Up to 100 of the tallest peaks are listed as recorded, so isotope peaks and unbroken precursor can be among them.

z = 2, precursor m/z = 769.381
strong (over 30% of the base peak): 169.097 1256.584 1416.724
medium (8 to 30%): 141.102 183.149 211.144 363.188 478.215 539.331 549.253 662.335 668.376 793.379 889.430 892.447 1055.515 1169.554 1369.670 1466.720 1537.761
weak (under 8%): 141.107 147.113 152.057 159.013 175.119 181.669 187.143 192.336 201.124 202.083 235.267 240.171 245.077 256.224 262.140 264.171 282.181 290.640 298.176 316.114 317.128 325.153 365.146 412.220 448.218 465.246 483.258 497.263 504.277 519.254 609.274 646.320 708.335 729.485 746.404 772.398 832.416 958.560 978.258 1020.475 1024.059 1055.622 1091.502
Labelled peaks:
147.11: y(1) +K
262.14: y(2) +D
363.19: y(3) +T
478.22: y(4) +D
549.25: y(5) +A
662.34: y(6) +L
793.38: y(7) +M
892.45: y(8) +V
1055.52: y(9) +Y
1169.55: y(10) +N
1256.58: y(11) +S
1369.67: y(12) +I
1466.72: y(13) +P
169.10: b(2) +AP
282.18: b(3) +I
483.26: b(5) +SN
646.32: b(6) +Y
519.25: y(9)-H2O^2+
264.17: b(3)-H2O
465.25: b(5)-H2O
141.10: a(2)
1537.76: precursor
183.15: internal PI-CO
201.12: internal IS
202.08: internal SN
211.14: internal PI
298.18: internal PIS
365.15: internal SNY
412.22: internal PISN
What it could be:
1. APISNYVMLADTDK - 99%
Modifications: none; Chemical formula: C67H108N16O23S; Share of listed intensity explained: 74%; Source protein: Endoribonuclease Dicer (Dicer1, Q8R418); Order not shown by the fragments: none

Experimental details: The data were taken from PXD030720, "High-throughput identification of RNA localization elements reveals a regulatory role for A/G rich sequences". In terms of species, the sample is from Mus musculus. Sample details: material: RNA pull-down eluate from differentiated neuronal cell lysate; extract: desthiobiotinylated RNA affinity purification. The protein sample was treated with trypsin for digestion. The instrument used was Q Exactive HF. The peak lists were processed by MaxQuant, which moves fragments of known charge to their 1+ m/z.